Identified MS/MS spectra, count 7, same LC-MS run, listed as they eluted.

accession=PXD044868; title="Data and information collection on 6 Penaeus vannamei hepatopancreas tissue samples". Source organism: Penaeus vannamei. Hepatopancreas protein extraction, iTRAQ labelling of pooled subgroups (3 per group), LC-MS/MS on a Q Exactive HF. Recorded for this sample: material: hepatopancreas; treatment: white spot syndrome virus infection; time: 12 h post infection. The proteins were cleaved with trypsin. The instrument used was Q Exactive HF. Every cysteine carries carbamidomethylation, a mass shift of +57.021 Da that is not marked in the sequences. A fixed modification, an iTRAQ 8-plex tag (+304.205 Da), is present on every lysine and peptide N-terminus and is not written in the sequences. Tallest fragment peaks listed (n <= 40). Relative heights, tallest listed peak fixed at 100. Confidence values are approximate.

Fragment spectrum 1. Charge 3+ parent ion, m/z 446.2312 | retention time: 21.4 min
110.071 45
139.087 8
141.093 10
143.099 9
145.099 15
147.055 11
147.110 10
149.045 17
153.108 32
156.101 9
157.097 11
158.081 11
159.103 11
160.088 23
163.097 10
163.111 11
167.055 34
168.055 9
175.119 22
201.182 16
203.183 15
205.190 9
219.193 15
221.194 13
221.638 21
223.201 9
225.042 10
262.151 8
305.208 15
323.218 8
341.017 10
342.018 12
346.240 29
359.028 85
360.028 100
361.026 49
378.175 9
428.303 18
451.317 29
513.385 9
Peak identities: 175.12 -> y1 +R; 221.64 -> b1 2+ +H; 110.07 -> immonium H
Top hit: HADEEYLR 90%
Precursor mass error: -0.6 ppm
Explained intensity: 11%
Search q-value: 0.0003

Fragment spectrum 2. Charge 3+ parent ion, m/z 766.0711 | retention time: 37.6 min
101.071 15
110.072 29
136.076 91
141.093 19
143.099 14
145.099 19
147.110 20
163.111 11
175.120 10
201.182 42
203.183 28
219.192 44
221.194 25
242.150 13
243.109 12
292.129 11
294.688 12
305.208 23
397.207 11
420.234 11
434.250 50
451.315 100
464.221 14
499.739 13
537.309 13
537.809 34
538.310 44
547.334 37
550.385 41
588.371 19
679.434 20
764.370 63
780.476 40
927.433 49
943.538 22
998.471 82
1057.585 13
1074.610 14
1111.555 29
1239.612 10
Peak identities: 451.32 -> y1 +K; 550.39 -> y2 +V; 679.43 -> y3 +E; 780.48 -> y4 +T; 943.54 -> y5 +Y; 1057.59 -> y6 +N; 434.25 -> b1 +E; 764.37 -> b4 +NSE; 927.43 -> b5 +Y; 998.47 -> b6 +A; 1111.56 -> b7 +L; 1239.61 -> b8 +Q; 242.15 -> int. LQ; 243.11 -> int. QN; 101.07 -> immonium Q; 136.08 -> immonium Y
Top hit: ENSEYALQNYTEVK 99%
Precursor mass error: +3.1 ppm
Explained intensity: 56%
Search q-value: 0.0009

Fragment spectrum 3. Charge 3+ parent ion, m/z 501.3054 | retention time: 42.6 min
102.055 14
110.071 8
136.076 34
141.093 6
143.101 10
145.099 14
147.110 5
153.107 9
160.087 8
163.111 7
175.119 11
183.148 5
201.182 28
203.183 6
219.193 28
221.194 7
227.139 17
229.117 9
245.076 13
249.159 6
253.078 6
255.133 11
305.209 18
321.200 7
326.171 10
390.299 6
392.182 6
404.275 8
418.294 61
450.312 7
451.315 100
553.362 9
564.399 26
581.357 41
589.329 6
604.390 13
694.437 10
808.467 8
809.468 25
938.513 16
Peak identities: 451.32 -> y1 +K; 564.40 -> y2 +I; 808.47 -> y4 +DE; 418.29 -> b1 +L; 581.36 -> b2 +Y; 694.44 -> b3 +L; 809.47 -> b4 +D; 938.51 -> b5 +E; 390.30 -> a1; 553.36 -> a2; 229.12 -> int. LD; 245.08 -> int. DE; 392.18 -> int. YLD; 102.06 -> immonium E; 136.08 -> immonium Y; 305.21 -> tag ion
Top hit: LYLDEIK 99%
Precursor mass error: -4.6 ppm
Explained intensity: 62%
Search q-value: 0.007

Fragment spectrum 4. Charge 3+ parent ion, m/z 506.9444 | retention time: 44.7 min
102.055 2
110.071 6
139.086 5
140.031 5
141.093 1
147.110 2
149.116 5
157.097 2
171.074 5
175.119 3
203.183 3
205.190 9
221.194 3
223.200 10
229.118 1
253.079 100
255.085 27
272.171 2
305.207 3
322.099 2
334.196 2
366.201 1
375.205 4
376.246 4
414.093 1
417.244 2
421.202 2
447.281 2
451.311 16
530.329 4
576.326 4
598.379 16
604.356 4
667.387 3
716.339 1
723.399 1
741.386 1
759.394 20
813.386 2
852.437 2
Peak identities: 175.12 -> y1 +R; 417.24 -> y3 +IE; 530.33 -> y4 +L; 667.39 -> y5 +H; 334.20 -> y5 2+; 376.25 -> b1 +A; 447.28 -> b2 +A; 576.33 -> b3 +E; 723.40 -> b4 +F; 852.44 -> b5 +E; 102.06 -> immonium E; 110.07 -> immonium H
Top hit: AAEFEHLIER 90%
Precursor mass error: -2.1 ppm
Explained intensity: 12%
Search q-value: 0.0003

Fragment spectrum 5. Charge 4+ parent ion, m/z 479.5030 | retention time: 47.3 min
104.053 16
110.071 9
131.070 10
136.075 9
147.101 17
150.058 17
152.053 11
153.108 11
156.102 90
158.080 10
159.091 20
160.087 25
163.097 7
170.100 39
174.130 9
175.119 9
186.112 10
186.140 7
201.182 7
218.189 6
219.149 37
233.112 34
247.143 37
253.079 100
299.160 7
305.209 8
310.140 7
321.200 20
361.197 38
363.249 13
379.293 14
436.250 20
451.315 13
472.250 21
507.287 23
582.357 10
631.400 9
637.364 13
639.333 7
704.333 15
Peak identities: 451.32 -> y1 +K; 582.36 -> y2 +M; 639.33 -> y8 2+; 436.25 -> b1 +M; 507.29 -> b2 +A; 104.05 -> immonium M; 110.07 -> immonium H; 305.21 -> tag ion
Top hit: MAMADVLCHMK 90%
Precursor mass error: +1.0 ppm
Explained intensity: 13%
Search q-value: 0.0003

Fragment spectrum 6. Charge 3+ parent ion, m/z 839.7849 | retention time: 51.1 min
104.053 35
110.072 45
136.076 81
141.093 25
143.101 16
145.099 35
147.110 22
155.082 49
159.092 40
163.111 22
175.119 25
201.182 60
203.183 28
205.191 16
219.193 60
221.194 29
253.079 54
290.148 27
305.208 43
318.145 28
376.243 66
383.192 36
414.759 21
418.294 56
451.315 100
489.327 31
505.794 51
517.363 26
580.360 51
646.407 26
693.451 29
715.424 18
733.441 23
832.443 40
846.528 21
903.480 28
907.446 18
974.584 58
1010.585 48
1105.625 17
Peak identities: 451.32 -> y1 +K; 580.36 -> y2 +E; 693.45 -> y3 +I; 1010.59 -> y6 +PGY; 505.79 -> y6 2+; 418.29 -> b1 +I; 517.36 -> b2 +V; 646.41 -> b3 +E; 733.44 -> b4 +S; 846.53 -> b5 +L; 974.58 -> b6 +Q; 1105.63 -> b7 +M; 715.42 -> b4-H2O; 155.08 -> int. PG; 318.15 -> int. PGY; 104.05 -> immonium M; 136.08 -> immonium Y
Top hit: IVESLQMASDEPGYIEK 99%
Precursor mass error: +1.4 ppm
Explained intensity: 48%
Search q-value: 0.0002

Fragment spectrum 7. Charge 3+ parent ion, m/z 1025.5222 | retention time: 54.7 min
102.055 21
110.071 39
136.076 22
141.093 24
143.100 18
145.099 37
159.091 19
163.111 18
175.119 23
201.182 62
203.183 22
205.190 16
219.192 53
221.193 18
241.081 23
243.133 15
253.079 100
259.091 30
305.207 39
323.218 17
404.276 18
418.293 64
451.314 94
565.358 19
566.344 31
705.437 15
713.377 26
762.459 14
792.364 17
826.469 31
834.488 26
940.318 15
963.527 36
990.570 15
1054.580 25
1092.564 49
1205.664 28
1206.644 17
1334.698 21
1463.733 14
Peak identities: 451.31 -> y1 +K; 566.34 -> y2 +D; 713.38 -> y3 +M[Oxidation]; 826.47 -> y4 +L; 1054.58 -> y6 +EV; 418.29 -> b1 +I; 705.44 -> b4 +SSL; 834.49 -> b5 +E; 963.53 -> b6 +E; 1092.56 -> b7 +E; 1205.66 -> b8 +L; 1334.70 -> b9 +E; 1463.73 -> b10 +E; 762.46 -> y4-CH4SO; 990.57 -> y6-CH4SO; 102.06 -> immonium E
Top hit: ISSLEEELEEEQSNVEVLM[Oxidation]DK 99%
Precursor mass error: -0.9 ppm
Explained intensity: 43%
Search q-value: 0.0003